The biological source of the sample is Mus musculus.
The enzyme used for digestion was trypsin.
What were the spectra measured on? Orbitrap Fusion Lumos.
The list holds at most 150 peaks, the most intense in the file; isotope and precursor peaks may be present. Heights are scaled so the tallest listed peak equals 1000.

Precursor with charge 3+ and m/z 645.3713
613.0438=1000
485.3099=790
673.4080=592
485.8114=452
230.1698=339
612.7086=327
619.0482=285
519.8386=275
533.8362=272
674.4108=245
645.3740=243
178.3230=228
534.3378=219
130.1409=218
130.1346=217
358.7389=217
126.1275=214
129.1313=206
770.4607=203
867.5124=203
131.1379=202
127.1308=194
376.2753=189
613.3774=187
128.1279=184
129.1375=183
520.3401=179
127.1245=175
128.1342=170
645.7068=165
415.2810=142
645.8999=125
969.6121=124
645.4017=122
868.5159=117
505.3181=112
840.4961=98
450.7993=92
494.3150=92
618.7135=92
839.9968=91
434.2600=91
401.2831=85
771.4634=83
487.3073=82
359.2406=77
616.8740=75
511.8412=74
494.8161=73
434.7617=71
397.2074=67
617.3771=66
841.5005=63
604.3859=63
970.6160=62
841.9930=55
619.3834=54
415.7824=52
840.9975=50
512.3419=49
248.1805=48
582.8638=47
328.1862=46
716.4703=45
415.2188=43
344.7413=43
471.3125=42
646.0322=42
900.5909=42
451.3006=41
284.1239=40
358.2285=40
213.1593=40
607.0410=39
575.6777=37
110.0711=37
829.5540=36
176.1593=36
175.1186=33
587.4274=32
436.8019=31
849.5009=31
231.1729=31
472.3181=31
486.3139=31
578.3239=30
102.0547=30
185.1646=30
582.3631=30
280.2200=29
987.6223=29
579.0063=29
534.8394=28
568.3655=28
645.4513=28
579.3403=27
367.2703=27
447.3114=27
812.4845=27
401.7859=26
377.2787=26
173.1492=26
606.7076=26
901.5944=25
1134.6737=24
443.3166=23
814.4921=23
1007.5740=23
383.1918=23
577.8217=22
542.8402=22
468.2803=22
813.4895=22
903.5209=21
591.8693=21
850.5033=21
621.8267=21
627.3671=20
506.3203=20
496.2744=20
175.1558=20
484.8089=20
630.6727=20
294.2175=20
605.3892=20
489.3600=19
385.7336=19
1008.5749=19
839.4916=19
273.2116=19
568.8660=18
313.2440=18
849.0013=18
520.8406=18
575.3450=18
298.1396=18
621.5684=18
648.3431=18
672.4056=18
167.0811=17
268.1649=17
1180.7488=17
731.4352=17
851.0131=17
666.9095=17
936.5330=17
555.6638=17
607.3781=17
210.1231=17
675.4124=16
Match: (+229.16)-K(+229.16)EIASPPC(+45.99)VEK(+229.16), 0.99
Mods: a TMT 6/10/11-plex tag on the N-terminus, a TMT 6/10/11-plex tag on K1, methylthio (MMTS) blocking on C8 and a TMT 6/10/11-plex tag on K11
Error: -3.3 ppm
Share of listed intensity explained: 47%
Bond coverage: 9 of 10
Neutral mass: 1933.092 Da
Annotation: imm E (102.05) | reporter ion (126.13) | reporter ion (127.12) | reporter ion (127.13) | reporter ion (128.13) | reporter ion (128.13) | reporter ion (129.13) | reporter ion (129.14) | reporter ion (130.13) | reporter ion (130.14) | reporter ion (131.14) | cleaved tag (230.17) | cleaved tag iso1 (231.17) | b1^2 (294.22) | b2^2 (358.74) | b2^2 iso1 (359.24) | y1 (376.28) | y1 iso1 (377.28) | b3^2 (415.28) | b3^2 iso1 (415.78) | b4^2 (450.80) | b4^2 iso1 (451.30) | b5-18^2 (485.31) | b5-18^2 iso1 (485.81) | b5-18^2 iso2 (486.31) | y2-18 (487.31) | b5^2 (494.32) | b5^2 iso1 (494.82) | y2 (505.32) | y2 iso1 (506.32) | b6-18^2 (533.84) | b6-18^2 iso1 (534.34) | b6-18^2 iso2 (534.84) | b6^2 (542.84) | b7-18^2 (582.36) | b1 (587.43) | y3 (604.39) | y3 iso1 (605.39) | precursor^3 (645.37) | precursor^3 iso1 (645.71) | b2 (716.47) | b3 (829.55) | b4 (900.59) | b4 iso1 (901.59) | b5-18 (969.61) | b5-18 iso1 (970.62) | b5 (987.62)